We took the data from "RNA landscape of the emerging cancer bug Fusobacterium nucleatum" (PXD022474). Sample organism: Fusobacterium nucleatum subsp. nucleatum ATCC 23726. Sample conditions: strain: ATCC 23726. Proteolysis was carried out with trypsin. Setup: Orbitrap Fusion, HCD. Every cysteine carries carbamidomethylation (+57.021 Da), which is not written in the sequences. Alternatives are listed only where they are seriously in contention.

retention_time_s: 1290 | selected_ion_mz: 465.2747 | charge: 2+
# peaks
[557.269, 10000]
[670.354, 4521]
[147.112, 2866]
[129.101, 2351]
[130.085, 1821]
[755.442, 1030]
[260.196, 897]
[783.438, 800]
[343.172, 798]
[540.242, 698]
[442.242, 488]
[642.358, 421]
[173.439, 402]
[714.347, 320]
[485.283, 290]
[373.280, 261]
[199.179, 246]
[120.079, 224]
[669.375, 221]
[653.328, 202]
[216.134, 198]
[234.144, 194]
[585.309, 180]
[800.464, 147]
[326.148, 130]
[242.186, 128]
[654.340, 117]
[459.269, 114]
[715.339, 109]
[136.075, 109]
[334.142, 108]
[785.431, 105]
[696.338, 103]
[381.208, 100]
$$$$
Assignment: RADVDIIK
Probability correct: 0.99
PTMs: none
Elemental formula: C40H72N12O13
Mass error: +0.7 ppm
Share of listed intensity explained: 89%
Bonds covered: 5 of 7
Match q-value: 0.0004
Source protein: Signal recognition particle receptor FtsY (ftsY, D5RCM6)
Protein's organism: Fusobacterium nucleatum
Order not shown by the fragments: R1-D3
Explained peaks: y1 = 147.112, y2 = 260.196, y3 = 373.280, b3 = 343.172, b4 = 442.242, b5 = 557.269, b6 = 670.354, b7 = 783.438, y1-H2O = 129.101, y1-NH3 = 130.085, y2-H2O = 242.186, b3-NH3 = 326.148, b5-NH3 = 540.242, b6-NH3 = 653.328, a6 = 642.358, a7 = 755.442